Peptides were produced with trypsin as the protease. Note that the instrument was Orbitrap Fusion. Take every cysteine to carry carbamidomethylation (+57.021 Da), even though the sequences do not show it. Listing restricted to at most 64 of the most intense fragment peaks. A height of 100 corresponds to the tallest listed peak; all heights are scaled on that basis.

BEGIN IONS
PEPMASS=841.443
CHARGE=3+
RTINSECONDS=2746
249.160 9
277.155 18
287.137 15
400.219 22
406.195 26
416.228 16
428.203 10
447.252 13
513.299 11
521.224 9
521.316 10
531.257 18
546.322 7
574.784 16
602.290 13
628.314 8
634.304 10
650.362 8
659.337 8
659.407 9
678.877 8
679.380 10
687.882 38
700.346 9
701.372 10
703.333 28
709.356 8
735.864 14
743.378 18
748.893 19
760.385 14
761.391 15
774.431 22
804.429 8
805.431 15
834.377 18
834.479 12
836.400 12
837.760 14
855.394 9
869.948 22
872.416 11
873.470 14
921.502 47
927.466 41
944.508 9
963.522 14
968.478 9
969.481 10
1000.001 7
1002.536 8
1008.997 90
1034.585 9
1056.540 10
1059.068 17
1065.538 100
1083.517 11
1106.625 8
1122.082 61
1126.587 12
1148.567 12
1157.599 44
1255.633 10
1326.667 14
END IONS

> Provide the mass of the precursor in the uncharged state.
That works out to 2521.307 Da: (m/z − 1.00728) × 3.

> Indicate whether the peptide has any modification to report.
Yes. Modification list: oxidation on M11.

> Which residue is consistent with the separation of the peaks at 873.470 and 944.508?
The difference is 71.038, which corresponds to alanine (A), residue mass 71.037.

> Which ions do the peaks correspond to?
447.252 = y4; 546.322 = y5; 659.407 = y6; 774.431 = y7; 921.502 = y8; 1034.585 = y9; 687.882 = y13^2; 761.391 = y14^2; 1059.068 = y21^2; 277.155 = b2; 406.195 = b3; 760.385 = b7; 873.470 = b8; 944.508 = b9; 1148.567 = b11; 678.877 = y13-H2O^2; 679.380 = y13-NH3^2; 249.160 = a2; 400.219 = internal-VNVS

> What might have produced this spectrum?
1. YIEPGSILAGM(+15.99)PATALFDIVNVSK (prob. 0.99)
Likely also present: VIHDNFEIVEGLMTTVHATTSTQMTADGPSR, 4+, precursor 840.40. Ions: 602.290 = y6; 703.333 = y7; 834.377 = y8; 855.394 = b7; 968.478 = b8